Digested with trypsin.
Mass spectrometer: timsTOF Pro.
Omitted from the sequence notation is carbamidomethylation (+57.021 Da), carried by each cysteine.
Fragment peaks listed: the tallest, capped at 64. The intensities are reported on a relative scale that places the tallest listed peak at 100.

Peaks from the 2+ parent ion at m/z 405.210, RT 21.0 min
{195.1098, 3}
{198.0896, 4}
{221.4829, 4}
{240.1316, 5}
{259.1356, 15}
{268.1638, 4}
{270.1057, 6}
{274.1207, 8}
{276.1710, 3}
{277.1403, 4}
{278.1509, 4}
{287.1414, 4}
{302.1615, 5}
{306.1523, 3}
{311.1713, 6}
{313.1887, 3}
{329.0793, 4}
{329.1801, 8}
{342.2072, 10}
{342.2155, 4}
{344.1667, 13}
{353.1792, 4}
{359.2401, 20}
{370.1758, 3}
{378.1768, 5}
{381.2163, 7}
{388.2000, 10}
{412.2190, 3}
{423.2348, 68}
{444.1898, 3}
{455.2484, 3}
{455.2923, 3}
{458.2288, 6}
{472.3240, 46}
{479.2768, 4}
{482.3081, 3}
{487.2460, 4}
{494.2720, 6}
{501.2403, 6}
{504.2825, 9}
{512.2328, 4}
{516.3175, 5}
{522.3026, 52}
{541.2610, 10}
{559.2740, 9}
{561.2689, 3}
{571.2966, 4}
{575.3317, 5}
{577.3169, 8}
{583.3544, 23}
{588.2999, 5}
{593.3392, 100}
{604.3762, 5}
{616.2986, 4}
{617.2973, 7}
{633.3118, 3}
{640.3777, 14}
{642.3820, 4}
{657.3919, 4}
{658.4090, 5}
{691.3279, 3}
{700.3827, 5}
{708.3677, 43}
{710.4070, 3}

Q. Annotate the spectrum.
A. y3 423.2348, y4 522.3026, y5 593.3392, y6 708.3677, y5-H2O 575.3317, b3-H2O 270.1057, b6-H2O 617.2973

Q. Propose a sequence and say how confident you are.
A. TDAVFTR
Reliability: 99%